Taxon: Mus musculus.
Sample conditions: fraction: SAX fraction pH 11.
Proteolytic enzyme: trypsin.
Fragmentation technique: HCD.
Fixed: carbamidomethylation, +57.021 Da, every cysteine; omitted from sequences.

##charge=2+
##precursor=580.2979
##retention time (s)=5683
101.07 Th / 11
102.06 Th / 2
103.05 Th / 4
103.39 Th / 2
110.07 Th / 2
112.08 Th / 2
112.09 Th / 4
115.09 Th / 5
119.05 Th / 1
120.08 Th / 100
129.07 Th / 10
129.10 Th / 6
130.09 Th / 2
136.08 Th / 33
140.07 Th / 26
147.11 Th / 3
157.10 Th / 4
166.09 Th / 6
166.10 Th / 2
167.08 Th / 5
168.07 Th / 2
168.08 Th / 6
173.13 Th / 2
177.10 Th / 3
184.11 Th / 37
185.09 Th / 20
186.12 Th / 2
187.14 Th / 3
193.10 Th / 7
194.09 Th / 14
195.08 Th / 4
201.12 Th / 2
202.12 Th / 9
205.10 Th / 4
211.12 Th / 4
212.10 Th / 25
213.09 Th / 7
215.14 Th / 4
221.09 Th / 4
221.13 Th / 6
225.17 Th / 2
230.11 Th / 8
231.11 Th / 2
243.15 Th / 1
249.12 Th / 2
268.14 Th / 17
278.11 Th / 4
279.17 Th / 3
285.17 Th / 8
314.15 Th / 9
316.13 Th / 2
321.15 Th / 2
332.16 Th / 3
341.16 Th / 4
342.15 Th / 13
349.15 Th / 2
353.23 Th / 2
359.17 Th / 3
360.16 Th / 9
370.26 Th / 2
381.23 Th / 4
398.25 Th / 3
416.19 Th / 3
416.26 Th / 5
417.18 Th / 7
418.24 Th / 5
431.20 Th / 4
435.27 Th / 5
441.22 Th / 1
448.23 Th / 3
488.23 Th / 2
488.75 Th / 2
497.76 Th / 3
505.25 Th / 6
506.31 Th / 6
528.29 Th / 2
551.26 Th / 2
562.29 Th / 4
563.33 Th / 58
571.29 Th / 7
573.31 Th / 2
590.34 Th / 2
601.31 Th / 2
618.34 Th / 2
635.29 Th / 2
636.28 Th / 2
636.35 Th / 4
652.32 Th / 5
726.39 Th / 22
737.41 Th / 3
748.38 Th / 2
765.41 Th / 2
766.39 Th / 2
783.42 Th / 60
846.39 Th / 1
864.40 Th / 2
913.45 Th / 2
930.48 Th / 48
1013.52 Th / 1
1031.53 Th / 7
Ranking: {"QTFGYGARLF": 0.99}
Formula: C55H78N14O14; Calculated monoisotopic mass: 1158.5822 Da; Share of listed intensity explained: 65%; Cleavages seen: 9 of 9; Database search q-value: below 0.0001; Protein match: Activator of 90 kDa heat shock protein ATPase homolog 1 (Ahsa1, Q8BK64); Species: Mus musculus; Measured neutral mass: 1158.581 Da
Peak labels:
- a1, 101.07
- immonium R-NH3, 112.09
- immonium F, 120.08
- internal GA, 129.07
- immonium Y, 136.08
- y1, 166.09
- internal FG-CO, 177.10
- internal GY-CO, 193.10
- a2, 202.12
- internal FG, 205.10
- b2-H2O, 212.10
- b2-NH3, 213.09
- internal GY, 221.09
- internal TF-CO, 221.13
- b2, 230.11
- internal TF-H2O, 231.11
- internal TF, 249.12
- internal GYG, 278.11
- y2, 279.17
- internal GAR, 285.17
- internal GYGA, 349.15
- b3-H2O, 359.17
- b3-NH3, 360.16
- internal GARL, 398.25
- b4-H2O, 416.19
- b4-NH3, 417.18
- y3-NH3, 418.24
- y3, 435.27
- b8^2, 441.22
- internal YGAR, 448.23
- b9-H2O^2, 488.75
- b9^2, 497.76
- y4, 506.31
- y5, 563.33
- parent-H2O^2, 571.29
- b6-H2O, 636.28
- y6, 726.39
- y7-NH3, 766.39
- y7, 783.42
- b8-NH3, 864.40
- y8-NH3, 913.45
- y8, 930.48
- y9-H2O, 1013.52
- y9, 1031.53